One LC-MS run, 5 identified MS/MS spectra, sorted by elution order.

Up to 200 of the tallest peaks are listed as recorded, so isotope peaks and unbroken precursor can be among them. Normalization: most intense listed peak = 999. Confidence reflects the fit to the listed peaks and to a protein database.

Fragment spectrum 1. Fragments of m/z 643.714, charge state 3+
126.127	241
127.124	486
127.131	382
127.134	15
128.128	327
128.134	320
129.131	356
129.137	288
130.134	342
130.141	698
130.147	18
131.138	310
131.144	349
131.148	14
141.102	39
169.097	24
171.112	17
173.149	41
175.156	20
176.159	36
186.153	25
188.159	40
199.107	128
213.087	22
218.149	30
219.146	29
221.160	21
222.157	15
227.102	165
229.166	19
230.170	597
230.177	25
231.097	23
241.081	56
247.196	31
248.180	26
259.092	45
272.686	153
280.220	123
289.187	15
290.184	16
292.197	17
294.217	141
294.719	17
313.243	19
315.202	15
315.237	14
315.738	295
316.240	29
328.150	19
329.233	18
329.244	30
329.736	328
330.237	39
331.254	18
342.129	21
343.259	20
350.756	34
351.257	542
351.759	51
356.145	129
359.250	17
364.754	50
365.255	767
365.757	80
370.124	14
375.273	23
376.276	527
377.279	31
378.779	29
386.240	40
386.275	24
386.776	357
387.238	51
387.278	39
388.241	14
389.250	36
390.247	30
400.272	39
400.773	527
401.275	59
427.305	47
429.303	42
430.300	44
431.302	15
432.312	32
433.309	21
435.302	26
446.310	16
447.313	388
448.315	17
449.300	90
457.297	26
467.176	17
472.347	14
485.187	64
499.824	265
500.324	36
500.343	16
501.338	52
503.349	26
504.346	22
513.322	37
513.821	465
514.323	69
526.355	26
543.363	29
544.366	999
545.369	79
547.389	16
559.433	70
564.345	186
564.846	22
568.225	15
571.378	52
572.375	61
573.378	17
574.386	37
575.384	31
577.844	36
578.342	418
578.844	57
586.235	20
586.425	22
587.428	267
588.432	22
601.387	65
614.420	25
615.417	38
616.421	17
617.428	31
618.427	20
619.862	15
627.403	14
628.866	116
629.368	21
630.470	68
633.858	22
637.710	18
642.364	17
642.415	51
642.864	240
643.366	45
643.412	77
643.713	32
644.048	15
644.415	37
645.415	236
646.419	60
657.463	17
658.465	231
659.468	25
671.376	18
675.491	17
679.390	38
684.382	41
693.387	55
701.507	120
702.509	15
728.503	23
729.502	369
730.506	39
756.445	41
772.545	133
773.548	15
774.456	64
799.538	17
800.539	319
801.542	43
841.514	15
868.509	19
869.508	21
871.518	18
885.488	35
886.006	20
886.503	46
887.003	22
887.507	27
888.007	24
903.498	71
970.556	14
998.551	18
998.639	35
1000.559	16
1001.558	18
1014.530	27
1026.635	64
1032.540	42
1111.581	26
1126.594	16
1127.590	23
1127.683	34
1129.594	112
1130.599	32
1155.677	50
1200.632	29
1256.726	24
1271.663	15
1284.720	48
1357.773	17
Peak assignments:
ion	m/z
y1+ +K(tmt)	376.276
y2+ +A	447.313
y3+ +P	544.366
y3++	272.686
y4+ +T	645.415
y5+ +E	774.456
y6+ +E	903.498
y7+ +E	1032.540
y8+ +P	1129.594
y9+ +A	1200.632
y10+ +A	1271.663
b1+ +(tmt)-K(tmt)	587.428
b1++	294.217
b2+ +A	658.465
b2++	329.736
b3+ +A	729.502
b3++	365.255
b4+ +A	800.539
b4++	400.773
b5++ +P	449.300
b6+ +E	1026.635
b6++	513.821
b7+ +E	1155.677
b7++	578.342
b8+ +E	1284.720
b9++ +T	693.387
y1-NH3+	359.250
y2-H2O+	429.303
y3-H2O+	526.355
y4-H2O+	627.403
y5-H2O+	756.445
y6-H2O+	885.488
y7-H2O+	1014.530
y8-H2O+	1111.581
b8-H2O++	633.858
b9-H2O++	684.382
a1+	559.433
a2+	630.470
a3+	701.507
a4+	772.545
a6+	998.639
a7+	1127.683
a8+	1256.726
p-H2O+++	637.710
p+++	643.713
internal-AP-CO	141.102
internal-AP	169.097
internal-TP-CO	171.112
internal-TP	199.107
internal-ET-H2O	213.087
internal-PE	227.102
internal-ET	231.097
internal-EE-H2O	241.081
internal-EE	259.092
internal-ETP	328.150
internal-PEE	356.145
internal-PEEE	485.187
internal-PEEET	586.235
whole tag	230.170
tag reporter	126.127
tag reporter	127.124
tag reporter	127.131
tag reporter	127.134
tag reporter	128.128
tag reporter	128.134
tag reporter	129.131
tag reporter	129.137
tag reporter	130.134
tag reporter	130.141
tag reporter	130.147
tag reporter	131.138
tag reporter	131.144
tag reporter	131.148
b1++ M+1	294.719
b2++ M+1	330.237
b3++ M+1	365.757
y1+ M+1	377.279
b4++ M+1	401.275
y2+ M+1	448.315
b6++ M+1	514.323
y3+ M+1	545.369
b7++ M+1	578.844
b1+ M+1	588.432
p+++ M+1	644.048
y4+ M+1	646.419
b2+ M+1	659.468
a3+ M+1	702.509
b3+ M+1	730.506
a4+ M+1	773.548
b4+ M+1	801.542
y8+ M+1	1130.599
Best hit: (tmt)-K(tmt)AAAPEEETPAK(tmt) (confidence 99%)

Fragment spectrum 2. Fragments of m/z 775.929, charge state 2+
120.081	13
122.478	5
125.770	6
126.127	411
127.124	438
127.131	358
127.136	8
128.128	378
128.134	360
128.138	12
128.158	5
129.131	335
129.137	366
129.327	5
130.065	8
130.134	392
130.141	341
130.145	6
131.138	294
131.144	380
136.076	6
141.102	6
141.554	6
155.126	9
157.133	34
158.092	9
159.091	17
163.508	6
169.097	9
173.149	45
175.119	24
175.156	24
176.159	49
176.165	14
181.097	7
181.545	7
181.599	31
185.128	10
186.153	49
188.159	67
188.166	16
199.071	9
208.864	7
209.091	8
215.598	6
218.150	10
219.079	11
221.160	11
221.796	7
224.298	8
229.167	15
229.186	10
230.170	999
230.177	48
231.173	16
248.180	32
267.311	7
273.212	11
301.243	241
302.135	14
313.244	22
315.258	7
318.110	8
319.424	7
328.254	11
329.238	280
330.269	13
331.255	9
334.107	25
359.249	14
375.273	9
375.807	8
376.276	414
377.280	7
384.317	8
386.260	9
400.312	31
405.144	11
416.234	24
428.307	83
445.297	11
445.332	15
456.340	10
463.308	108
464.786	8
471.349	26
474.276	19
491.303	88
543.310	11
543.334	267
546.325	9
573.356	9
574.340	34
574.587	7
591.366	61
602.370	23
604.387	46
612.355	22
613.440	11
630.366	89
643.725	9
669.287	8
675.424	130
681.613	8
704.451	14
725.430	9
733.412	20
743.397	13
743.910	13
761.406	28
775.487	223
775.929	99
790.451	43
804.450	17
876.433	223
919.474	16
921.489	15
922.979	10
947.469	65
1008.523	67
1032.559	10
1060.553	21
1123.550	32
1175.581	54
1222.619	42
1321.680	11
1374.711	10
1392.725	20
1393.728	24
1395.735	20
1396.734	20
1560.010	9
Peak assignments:
ion	m/z
y1+ +K(tmt)	376.276
y2+ +D	491.303
y3+ +L	604.387
y4+ +A	675.424
y5+ +D	790.451
y6+ +M	921.489
y7+ +S	1008.523
y8+ +D	1123.550
y9+ +V	1222.619
b1+ +(tmt)-V	329.238
b2+ +V	428.307
b3+ +D	543.334
b4+ +S	630.366
b5+ +M	761.406
b6+ +D	876.433
b7+ +A	947.469
b8+ +L	1060.553
b9+ +D	1175.581
y1-NH3+	359.249
y2-NH3+	474.276
b4-H2O+	612.355
b5-H2O+	743.397
a1+	301.243
a2+	400.312
a4+	602.370
a5+	733.412
a7+	919.474
a8+	1032.559
p++	775.929
internal-AL-CO	157.133
internal-AL	185.128
internal-SM	219.079
internal-VDS	302.135
internal-MDA	318.110
internal-DSM	334.107
internal-SMDA	405.144
whole tag	230.170
tag reporter	126.127
tag reporter	127.124
tag reporter	127.131
tag reporter	127.136
tag reporter	128.128
tag reporter	128.134
tag reporter	128.138
tag reporter	129.131
tag reporter	129.137
tag reporter	130.134
tag reporter	130.141
tag reporter	130.145
tag reporter	131.138
tag reporter	131.144
whole tag M+1	231.173
y1+ M+1	377.280
Best hit: (tmt)-VVDSMDALDK(tmt) (confidence 99%)

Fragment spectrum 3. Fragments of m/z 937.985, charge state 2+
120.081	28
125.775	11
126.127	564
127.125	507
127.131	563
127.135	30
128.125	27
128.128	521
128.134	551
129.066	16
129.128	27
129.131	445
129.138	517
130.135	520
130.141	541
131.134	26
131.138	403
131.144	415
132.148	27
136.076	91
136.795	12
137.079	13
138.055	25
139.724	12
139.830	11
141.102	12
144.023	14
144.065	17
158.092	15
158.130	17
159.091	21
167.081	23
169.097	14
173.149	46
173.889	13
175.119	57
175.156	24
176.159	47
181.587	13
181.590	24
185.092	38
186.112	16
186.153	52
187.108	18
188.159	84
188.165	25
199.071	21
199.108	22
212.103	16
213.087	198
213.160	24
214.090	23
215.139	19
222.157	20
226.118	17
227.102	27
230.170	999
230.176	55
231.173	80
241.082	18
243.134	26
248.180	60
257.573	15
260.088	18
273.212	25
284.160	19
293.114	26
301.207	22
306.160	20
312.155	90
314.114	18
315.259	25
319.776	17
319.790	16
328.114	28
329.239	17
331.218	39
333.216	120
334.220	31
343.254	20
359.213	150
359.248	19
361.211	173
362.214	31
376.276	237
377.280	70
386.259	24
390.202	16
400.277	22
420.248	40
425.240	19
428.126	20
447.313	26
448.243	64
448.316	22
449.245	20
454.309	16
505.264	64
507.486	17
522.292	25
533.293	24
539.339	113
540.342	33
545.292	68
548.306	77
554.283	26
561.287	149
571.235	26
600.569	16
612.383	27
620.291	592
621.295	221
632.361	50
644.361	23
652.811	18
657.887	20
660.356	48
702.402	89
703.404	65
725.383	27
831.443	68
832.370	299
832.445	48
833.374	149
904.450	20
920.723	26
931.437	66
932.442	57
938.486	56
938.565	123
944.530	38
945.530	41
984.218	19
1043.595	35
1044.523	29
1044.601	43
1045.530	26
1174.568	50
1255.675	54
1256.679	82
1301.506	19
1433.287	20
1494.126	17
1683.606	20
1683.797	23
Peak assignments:
ion	m/z
y1+ +K(tmt)	376.276
y2+ +Y	539.339
y3+ +Y	702.402
y4+ +E	831.443
y5+ +L	944.530
y6+ +V	1043.595
y8+ +PD	1255.675
b1+ +(tmt)-M	361.211
b2+ +S	448.243
b3+ +G	505.264
b4+ +D	620.291
b6+ +PD	832.370
b7+ +V	931.437
b8+ +L	1044.523
y1-NH3+	359.248
a1+	333.216
a2+	420.248
internal-SGD	260.088
internal-PDV	312.155
internal-DPD	328.114
internal-PDVL	425.240
internal-PDVLE	554.283
immonium Y	136.076
whole tag	230.170
tag reporter	126.127
tag reporter	127.125
tag reporter	127.131
tag reporter	127.135
tag reporter	128.125
tag reporter	128.128
tag reporter	128.134
tag reporter	129.128
tag reporter	129.131
tag reporter	129.138
tag reporter	130.135
tag reporter	130.141
tag reporter	131.134
tag reporter	131.138
tag reporter	131.144
tag reporter M+1	132.148
immonium Y M+1	137.079
whole tag M+1	231.173
a1+ M+1	334.220
b1+ M+1	362.214
y1+ M+1	377.280
b2+ M+1	449.245
y2+ M+1	540.342
b4+ M+1	621.295
y3+ M+1	703.404
y4+ M+1	832.445
b6+ M+1	833.374
b7+ M+1	932.442
y5+ M+1	945.530
y6+ M+1	1044.601
b8+ M+1	1045.530
y8+ M+1	1256.679
Best hit: (tmt)-MSGDPDVLEYYK(tmt) (confidence 99%)

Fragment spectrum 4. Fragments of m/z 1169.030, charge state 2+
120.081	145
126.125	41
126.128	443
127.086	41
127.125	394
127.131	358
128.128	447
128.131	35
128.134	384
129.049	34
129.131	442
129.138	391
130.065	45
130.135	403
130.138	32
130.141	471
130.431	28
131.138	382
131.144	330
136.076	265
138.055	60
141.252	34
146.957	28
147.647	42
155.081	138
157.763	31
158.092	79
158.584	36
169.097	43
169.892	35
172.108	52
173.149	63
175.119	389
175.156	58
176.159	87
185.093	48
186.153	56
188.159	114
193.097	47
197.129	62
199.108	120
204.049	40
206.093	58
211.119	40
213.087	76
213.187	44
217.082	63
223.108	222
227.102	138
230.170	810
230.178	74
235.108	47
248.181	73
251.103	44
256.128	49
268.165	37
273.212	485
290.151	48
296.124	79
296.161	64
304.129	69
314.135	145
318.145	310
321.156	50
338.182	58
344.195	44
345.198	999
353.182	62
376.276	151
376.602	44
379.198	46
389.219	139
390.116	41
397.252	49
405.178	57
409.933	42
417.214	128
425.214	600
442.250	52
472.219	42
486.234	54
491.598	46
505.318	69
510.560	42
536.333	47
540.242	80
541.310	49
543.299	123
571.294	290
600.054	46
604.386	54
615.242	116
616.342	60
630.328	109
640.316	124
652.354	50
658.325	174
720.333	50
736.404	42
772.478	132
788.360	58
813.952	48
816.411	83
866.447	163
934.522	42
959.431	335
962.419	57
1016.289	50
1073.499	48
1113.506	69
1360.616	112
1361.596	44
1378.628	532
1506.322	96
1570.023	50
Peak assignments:
ion	m/z
y1+ +R	175.119
y2+ +Y	338.182
y3+ +S	425.214
y4+ +D	540.242
y6+ +FT	788.360
y8+ +SS	962.419
y12+	1378.628
b1+ +(tmt)-D	345.198
b2+ +P	442.250
b3+ +E	571.294
b4+ +S	658.325
b6+ +WD	959.431
b8+ +PG	1113.506
y1-NH3+	158.092
y2-NH3+	321.156
y12-H2O+	1360.616
y12-NH3+	1361.596
b4-H2O+	640.316
a3+	543.299
a4+	630.328
internal-PG-CO	127.086
internal-PG	155.081
internal-DP-CO	185.093
internal-PE-CO	199.108
internal-DP	213.087
internal-ES	217.082
internal-SY-CO	223.108
internal-PE	227.102
internal-SF	235.108
internal-SY	251.103
internal-PES-H2O	296.124
internal-PES	314.135
internal-PGY	318.145
internal-PGYV	417.214
internal-PESWD	615.242
immonium F	120.081
immonium Y	136.076
whole tag	230.170
tag reporter	126.125
tag reporter	126.128
tag reporter	127.125
tag reporter	127.131
tag reporter	128.128
tag reporter	128.131
tag reporter	128.134
tag reporter	129.131
tag reporter	129.138
tag reporter	130.135
tag reporter	130.138
tag reporter	130.141
tag reporter	131.138
tag reporter	131.144
Best hit: (tmt)-DPESWDPGYVSSFTDSYR (confidence 99%)

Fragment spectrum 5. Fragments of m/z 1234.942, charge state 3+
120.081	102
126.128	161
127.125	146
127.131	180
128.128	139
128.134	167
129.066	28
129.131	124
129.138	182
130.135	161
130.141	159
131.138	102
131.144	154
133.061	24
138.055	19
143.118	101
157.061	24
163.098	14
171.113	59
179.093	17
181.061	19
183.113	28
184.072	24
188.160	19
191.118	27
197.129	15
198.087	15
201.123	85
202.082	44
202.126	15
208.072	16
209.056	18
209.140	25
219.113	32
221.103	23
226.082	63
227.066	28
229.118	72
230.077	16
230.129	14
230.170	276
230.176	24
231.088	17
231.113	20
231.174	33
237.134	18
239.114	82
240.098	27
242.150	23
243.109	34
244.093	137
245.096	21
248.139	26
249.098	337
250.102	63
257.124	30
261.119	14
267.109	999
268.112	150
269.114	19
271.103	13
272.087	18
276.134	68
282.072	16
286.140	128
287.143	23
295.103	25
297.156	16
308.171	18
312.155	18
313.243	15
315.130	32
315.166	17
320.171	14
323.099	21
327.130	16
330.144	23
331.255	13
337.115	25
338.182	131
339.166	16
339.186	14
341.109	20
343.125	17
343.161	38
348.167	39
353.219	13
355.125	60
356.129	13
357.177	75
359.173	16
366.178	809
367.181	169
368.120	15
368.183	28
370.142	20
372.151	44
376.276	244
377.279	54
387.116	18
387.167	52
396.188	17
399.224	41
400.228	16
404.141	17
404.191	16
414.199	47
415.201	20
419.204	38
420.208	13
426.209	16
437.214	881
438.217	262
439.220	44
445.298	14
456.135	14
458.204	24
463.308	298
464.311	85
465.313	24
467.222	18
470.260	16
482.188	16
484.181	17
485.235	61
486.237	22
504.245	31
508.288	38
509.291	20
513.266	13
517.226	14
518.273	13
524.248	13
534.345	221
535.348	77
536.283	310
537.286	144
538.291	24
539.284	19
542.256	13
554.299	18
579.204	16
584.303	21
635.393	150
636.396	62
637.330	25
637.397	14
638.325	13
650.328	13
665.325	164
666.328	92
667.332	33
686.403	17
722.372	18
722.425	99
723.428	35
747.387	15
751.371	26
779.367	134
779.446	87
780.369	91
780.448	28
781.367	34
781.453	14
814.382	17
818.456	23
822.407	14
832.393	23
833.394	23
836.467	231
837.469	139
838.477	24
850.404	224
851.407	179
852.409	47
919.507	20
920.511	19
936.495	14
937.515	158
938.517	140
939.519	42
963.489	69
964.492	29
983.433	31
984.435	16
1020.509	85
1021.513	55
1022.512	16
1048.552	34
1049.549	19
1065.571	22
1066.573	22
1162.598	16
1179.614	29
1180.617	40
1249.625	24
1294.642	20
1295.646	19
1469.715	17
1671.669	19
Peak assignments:
ion	m/z
y1+ +K(tmt)	376.276
y2+ +S	463.308
y3+ +A	534.345
y4+ +T	635.393
y5+ +S	722.425
y6+ +G	779.446
y7+ +G	836.467
y8+ +T	937.515
y9+ +Q	1065.571
y10+ +N	1179.614
y11+ +D	1294.642
b2+ +(ac)-SH	267.109
b3+ +V	366.178
b4+ +A	437.214
b4++	219.113
b5+ +V	536.283
b6+ +E	665.325
b7+ +N	779.367
b8+ +A	850.404
b9+ +L	963.489
b10+ +G	1020.509
y2-H2O+	445.298
y7-H2O+	818.456
y8-H2O+	919.507
y9-NH3+	1048.552
y10-NH3+	1162.598
b2-H2O+	249.098
b3-H2O+	348.167
b4-H2O+	419.204
b5-H2O+	518.273
b8-H2O+	832.393
a2+	239.114
a3+	338.182
a5+	508.288
a6+	637.330
a7+	751.371
a8+	822.407
internal-AG	129.066
internal-VA-CO	143.118
internal-VA	171.113
internal-NS-H2O	184.072
internal-VE-CO	201.123
internal-NS	202.082
internal-HV-CO	209.140
internal-EN-H2O	226.082
internal-VE	229.118
internal-DN	230.077
internal-HV	237.134
internal-ALG	242.150
internal-NQ	243.109
internal-EN	244.093
internal-QF-CO	248.139
internal-QQ	257.124
internal-QF	276.134
internal-GLD	286.140
internal-LNS-H2O	297.156
internal-HVA	308.171
internal-ENA	315.130
internal-LNS	315.166
internal-VEN	343.161
internal-LDQ	357.177
internal-DQQ	372.151
internal-VAVE	399.224
internal-NSSD	404.141
internal-QQF	404.191
internal-AVEN	414.199
internal-LDQQ	485.235
immonium F	120.081
whole tag	230.170
tag reporter	126.128
tag reporter	127.125
tag reporter	127.131
tag reporter	128.128
tag reporter	128.134
tag reporter	129.131
tag reporter	129.138
tag reporter	130.135
tag reporter	130.141
tag reporter	131.138
tag reporter	131.144
internal-VE-CO M+1	202.126
internal-EN M+1	245.096
b2-H2O+ M+1	250.102
b2+ M+1	268.112
b2+ M+2	269.114
internal-GLD M+1	287.143
a3+ M+1	339.186
b3+ M+1	367.181
b3+ M+2	368.183
y1+ M+1	377.279
internal-VAVE M+1	400.228
internal-AVEN M+1	415.201
b4-H2O+ M+1	420.208
b4+ M+1	438.217
b4+ M+2	439.220
y2+ M+1	464.311
y2+ M+2	465.313
internal-LDQQ M+1	486.237
a5+ M+1	509.291
y3+ M+1	535.348
b5+ M+1	537.286
b5+ M+2	538.291
y4+ M+1	636.396
y4+ M+2	637.397
b6+ M+1	666.328
b6+ M+2	667.332
y5+ M+1	723.428
b7+ M+1	780.369
y6+ M+1	780.448
b7+ M+2	781.367
y6+ M+2	781.453
b8-H2O+ M+1	833.394
y7+ M+1	837.469
y7+ M+2	838.477
b8+ M+1	851.407
b8+ M+2	852.409
y8-H2O+ M+1	920.511
y8+ M+1	938.517
y8+ M+2	939.519
b9+ M+1	964.492
b10+ M+1	1021.513
b10+ M+2	1022.512
y9-NH3+ M+1	1049.549
y9+ M+1	1066.573
y10+ M+1	1180.617
y11+ M+1	1295.646
Best hit: (ac)-SHVAVENALGLDQQFAGLDLNSSDNQTGGSTASK(tmt) (confidence 99%)

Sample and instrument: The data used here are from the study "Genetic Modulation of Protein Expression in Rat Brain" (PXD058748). Origin (species): Rattus norvegicus. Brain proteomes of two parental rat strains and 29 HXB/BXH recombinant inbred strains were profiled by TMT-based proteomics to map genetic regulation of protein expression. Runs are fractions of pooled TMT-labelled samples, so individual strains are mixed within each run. Recorded for this sample: material: whole brain. Protease for the digest: trypsin. Acquisition details: instrument Orbitrap Fusion, fragmentation HCD.